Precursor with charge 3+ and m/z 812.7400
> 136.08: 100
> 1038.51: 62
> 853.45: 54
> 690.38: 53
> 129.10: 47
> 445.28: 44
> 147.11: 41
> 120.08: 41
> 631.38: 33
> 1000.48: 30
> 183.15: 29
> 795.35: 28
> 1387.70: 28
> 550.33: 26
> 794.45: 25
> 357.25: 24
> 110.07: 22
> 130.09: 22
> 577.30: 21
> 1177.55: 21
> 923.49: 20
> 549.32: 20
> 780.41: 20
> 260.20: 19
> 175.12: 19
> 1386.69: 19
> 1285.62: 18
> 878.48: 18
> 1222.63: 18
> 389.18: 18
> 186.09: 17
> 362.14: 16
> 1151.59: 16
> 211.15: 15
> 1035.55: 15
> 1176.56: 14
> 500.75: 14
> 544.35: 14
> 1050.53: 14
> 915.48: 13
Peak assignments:
mz,ion
147.11,y_1 +K
260.20,y_2 +L
445.28,y_4 +GQ
544.35,y_5 +V
631.38,y_6 +S
794.45,y_7 +Y
923.49,y_8 +E
1038.51,y_9 +D
1151.59,y_10 +I
1222.63,y_11 +A
577.30,b_5
690.38,b_6 +L
853.45,b_7 +Y
1000.48,b_8 +M[Oxidation]
500.75,b_8²⁺
1285.62,b_11 +VDA
129.10,y_1-H2O
130.09,y_1-NH3
186.09,int(GQ)
362.14,int(M[Oxidation]VD)
136.08,imm(Y)
Interpretation: KGYEVLYM[Oxidation]VDAIDEYSVGQLK
Est. probability: 99%
PTMs: oxidation on M8
Share of listed intensity explained: 63%
Bonds covered: 14 of 20
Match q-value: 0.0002
Observed mass: 2435.198 Da
Order not shown by the fragments: K1-V5, V9-D10, G18-Q19

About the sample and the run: Protein cleavage by trypsin. Fragmentation technique: HCD.